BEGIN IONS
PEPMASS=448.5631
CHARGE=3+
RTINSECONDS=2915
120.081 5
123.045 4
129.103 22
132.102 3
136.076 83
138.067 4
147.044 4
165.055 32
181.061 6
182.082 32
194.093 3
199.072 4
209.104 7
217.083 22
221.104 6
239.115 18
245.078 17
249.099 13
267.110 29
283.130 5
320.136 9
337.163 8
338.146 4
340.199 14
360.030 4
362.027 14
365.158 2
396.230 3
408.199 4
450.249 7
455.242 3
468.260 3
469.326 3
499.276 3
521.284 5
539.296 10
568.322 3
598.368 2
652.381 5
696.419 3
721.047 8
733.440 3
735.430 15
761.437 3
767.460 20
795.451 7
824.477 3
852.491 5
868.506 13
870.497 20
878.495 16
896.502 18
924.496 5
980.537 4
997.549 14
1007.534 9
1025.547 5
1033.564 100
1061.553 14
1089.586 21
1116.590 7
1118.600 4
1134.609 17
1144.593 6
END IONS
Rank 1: HEAKIRYYTY, confident, 99%
Modified residues: none
Formula: C63H90N16O17
Calculated monoisotopic mass: 1342.6670 Da
Bonds covered: 5 of 9
Taxon: Homo sapiens
Order not shown by the fragments: H1-E2, K4-R6
Peak annotations: immonium Y at 136.076 | y1 at 182.082 | a2 at 239.115 | b2-H2O at 249.099 | b2 at 267.110 | y2 at 283.130 | b3-H2O at 320.136 | b3 at 338.146 | internal AKIR at 469.326 | y8(2+) at 539.296 | b6 at 735.430 | a8 at 1033.564 | b8 at 1061.553 | b9-H2O at 1144.593

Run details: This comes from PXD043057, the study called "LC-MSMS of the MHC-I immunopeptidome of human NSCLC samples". Species of origin: Homo sapiens. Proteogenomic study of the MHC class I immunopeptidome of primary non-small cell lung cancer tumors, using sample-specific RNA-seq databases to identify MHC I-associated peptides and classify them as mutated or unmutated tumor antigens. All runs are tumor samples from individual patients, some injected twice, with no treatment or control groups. Conditions of this sample: material: lung tumor tissue; clinical group: non-small cell lung carcinoma; extract: MHC class I immunoprecipitation (W6/32), eluted peptides. Take into account that no protease digestion was applied to these peptides. Spectrometer: orbitrap.